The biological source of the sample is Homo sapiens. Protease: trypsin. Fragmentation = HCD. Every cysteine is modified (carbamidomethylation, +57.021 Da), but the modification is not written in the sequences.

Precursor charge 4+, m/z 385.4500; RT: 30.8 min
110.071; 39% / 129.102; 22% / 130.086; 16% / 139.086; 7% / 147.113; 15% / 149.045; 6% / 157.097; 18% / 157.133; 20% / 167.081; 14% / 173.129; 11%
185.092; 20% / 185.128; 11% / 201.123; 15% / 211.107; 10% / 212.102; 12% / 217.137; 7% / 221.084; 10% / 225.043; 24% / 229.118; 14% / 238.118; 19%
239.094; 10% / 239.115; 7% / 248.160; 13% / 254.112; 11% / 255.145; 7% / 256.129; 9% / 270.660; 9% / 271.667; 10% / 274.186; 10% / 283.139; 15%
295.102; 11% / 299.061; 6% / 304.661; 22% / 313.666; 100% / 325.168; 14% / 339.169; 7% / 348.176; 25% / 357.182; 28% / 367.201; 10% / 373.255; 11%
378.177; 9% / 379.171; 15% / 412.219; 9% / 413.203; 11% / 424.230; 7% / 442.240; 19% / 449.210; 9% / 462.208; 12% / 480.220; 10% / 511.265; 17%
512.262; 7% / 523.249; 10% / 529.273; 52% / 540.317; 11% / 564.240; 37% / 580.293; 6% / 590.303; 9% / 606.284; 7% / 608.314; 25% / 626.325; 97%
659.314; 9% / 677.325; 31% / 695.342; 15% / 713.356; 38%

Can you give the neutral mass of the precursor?
Subtract 1.00728 from the m/z and multiply the result by 4: 1537.771 Da.

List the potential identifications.
LDSPAGTALSPSGHTK, probability 99%

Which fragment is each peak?
110.071 immonium H, 129.102 y1-H2O, 130.086 y1-NH3, 147.113 y1, 157.097 int(SP-CO), 157.133 int(AL-CO), 167.081 int(SP-H2O), 185.092 int(SP), 185.128 int(AL), 201.123 a2, 211.107 b2-H2O, 229.118 b2, 238.118 int(SPA-H2O), 239.115 int(HT), 248.160 y2, 256.129 int(SPA), 304.661 y6-H2O++, 313.666 y6++, 348.176 y7-H2O++, 357.182 y7++, 379.171 int(PSGH), 413.203 b4, 424.230 y4-H2O, 442.240 y4, 480.220 int(PSGHT), 511.265 y5-H2O, 523.249 b6-H2O, 529.273 y5, 608.314 y6-H2O, 626.325 y6